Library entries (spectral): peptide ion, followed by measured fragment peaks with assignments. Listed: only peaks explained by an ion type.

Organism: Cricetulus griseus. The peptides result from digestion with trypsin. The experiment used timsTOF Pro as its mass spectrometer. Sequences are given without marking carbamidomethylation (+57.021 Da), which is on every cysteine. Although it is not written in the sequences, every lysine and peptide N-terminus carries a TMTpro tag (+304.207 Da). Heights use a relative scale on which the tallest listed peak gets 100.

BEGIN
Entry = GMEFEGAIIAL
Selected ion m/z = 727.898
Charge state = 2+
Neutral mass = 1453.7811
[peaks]
120.083 -> 100 = F immonium;
203.137 -> 18 = y2+;
622.315 -> 43 = b3+;
769.389 -> 47 = b4+;
955.454 -> 57 = b6+;
998.491 -> 7 = a7+;
1026.488 -> 94 = b7+;
1139.584 -> 9 = b8+
END
Confidence in the match: almost certain, 99%

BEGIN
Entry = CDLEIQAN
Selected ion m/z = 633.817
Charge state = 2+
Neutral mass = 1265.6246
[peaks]
465.247 -> 7 = b1+;
580.272 -> 41 = b2+;
665.356 -> 5 = a3+;
693.355 -> 27 = b3+;
794.406 -> 16 = a4+;
822.399 -> 100 = b4+;
935.480 -> 6 = b5+
END
Confidence in the match: highly likely, 85%